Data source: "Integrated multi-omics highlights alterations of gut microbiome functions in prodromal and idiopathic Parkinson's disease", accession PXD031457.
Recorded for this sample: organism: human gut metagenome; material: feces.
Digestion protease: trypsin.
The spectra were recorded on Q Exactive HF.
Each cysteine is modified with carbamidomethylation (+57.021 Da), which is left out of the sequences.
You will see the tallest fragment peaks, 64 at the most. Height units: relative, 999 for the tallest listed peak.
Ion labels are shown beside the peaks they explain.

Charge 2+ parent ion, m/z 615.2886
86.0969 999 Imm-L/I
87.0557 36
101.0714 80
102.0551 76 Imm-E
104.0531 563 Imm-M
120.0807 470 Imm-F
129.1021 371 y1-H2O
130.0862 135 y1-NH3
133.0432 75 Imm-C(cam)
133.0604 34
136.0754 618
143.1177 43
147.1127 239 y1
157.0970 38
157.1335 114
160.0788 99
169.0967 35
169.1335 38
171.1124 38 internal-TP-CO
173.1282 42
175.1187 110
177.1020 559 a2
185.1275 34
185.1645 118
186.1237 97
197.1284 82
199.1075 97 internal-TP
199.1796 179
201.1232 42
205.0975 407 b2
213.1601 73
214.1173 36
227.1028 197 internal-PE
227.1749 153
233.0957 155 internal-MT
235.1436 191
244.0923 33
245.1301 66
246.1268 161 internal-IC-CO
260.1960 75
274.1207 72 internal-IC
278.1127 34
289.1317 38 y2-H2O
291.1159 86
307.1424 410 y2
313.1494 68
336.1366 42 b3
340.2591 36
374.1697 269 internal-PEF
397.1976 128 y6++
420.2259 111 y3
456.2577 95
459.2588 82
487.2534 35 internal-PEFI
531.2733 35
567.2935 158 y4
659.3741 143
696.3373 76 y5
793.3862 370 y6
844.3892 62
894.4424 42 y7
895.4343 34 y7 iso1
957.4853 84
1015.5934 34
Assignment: GFMTPEFICK (0.99)
Modified residues: only the fixed ones
Molecular formula: C56H84N12O15S2
Matched intensity: 66%
Bond coverage: 8 of 9
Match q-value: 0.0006
Order taken from the database: G1-F2